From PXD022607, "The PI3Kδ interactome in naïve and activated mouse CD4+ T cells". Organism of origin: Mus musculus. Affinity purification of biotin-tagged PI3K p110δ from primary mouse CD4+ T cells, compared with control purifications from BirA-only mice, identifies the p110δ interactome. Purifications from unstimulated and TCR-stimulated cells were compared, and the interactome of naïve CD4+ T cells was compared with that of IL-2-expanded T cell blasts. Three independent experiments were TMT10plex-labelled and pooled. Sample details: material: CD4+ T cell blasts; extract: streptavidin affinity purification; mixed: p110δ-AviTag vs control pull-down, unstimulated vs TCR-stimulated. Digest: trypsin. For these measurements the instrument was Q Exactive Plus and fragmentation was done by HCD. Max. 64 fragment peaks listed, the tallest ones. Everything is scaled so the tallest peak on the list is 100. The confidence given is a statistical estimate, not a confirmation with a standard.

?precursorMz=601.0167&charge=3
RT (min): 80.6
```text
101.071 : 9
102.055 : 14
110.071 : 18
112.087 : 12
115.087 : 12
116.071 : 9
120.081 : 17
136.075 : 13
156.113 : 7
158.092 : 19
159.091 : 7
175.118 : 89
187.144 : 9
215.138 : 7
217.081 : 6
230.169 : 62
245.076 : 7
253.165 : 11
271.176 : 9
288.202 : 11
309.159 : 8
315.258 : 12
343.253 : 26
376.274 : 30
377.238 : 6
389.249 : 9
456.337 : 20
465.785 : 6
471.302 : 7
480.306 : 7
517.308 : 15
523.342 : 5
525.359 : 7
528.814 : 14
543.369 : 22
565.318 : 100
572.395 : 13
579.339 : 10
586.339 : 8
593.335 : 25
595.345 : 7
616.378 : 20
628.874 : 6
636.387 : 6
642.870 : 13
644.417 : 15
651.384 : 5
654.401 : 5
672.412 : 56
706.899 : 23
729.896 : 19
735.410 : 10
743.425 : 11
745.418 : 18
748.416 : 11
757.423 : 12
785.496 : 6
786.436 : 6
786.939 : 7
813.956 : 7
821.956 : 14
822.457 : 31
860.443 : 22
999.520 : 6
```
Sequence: [+229.1629]-LLSELRDEVQTLR
P(correct): 0.99
Molecular formula: C75[13C]4H138N21[15N]O25; Calculated monoisotopic mass: 1800.0308 Da; Mass error: -1.4 ppm; Explained intensity: 72%; Backbone bonds with an ion: 12 of 12; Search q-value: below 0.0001; Protein: Kinesin-like protein KIF15 (Kif15, Q6P9L6); Position in protein: 489-501; Organism: Mus musculus; Neutral mass: 1800.028 Da
Explained peaks:
mz,ion
101.071,imm Q
102.055,imm E
112.087,imm R-NH3
158.092,y1-NH3+
175.118,y1+
187.144,TL-CO internal
215.138,TL internal
217.081,SE internal
230.169,tag ion
245.076,DE internal
271.176,y2-NH3+
288.202,y2+
315.258,a1+
343.253,b1+
389.249,y3+
456.337,b2+
471.302,b6++
517.308,y4+
525.359,b3-H2O+
528.814,b7++
543.369,b3+
565.318,y9++
593.335,b8++
595.345,precursor-NH3+++
616.378,y5+
642.870,b9++
644.417,a4+
654.401,b4-H2O+
672.412,b4+
706.899,b10++
729.896,y12++
745.418,y6+
748.416,b11-H2O++
757.423,b11++
785.496,b5+
860.443,y7+
999.520,y8-NH3+